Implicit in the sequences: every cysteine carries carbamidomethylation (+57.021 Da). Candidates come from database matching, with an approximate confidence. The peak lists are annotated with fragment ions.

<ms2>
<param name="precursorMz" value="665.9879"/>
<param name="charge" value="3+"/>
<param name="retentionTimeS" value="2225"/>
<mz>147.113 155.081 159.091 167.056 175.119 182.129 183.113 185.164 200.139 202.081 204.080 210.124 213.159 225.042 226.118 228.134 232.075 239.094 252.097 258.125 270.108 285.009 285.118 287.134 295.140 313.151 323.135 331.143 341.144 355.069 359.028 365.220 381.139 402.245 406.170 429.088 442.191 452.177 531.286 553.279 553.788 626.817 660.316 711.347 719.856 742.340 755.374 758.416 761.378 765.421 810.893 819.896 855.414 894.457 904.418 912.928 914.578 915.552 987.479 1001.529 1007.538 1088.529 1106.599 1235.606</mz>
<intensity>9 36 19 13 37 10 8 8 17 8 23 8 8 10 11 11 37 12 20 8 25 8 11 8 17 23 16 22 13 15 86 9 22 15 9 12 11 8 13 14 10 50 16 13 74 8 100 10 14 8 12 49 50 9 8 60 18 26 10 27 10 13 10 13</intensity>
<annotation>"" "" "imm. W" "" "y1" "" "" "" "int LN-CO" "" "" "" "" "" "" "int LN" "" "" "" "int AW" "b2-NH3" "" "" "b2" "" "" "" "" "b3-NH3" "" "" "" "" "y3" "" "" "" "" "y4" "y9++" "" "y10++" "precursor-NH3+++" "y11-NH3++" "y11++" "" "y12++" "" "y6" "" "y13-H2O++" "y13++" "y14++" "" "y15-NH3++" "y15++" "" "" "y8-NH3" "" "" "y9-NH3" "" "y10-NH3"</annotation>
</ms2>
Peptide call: (carb)-KDAEAWFTSRTEELNR
Estimated confidence: almost certain, 99%
Lower-ranked matches: none in contention
Theoretical neutral mass: 1994.9446 Da
Taxon: Homo sapiens
Stretches of unproven order: T8-R10, T11-E12, L14-N15

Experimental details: The specimen is from Homo sapiens. Sample details: material: lung tissue; clinical group: lung squamous cell carcinoma tumor; method: label-free LC-MS/MS, Q Exactive, basic reversed-phase fractionation; fraction: bRPLC fraction 03. Digestion: trypsin. The fragmentation method was HCD.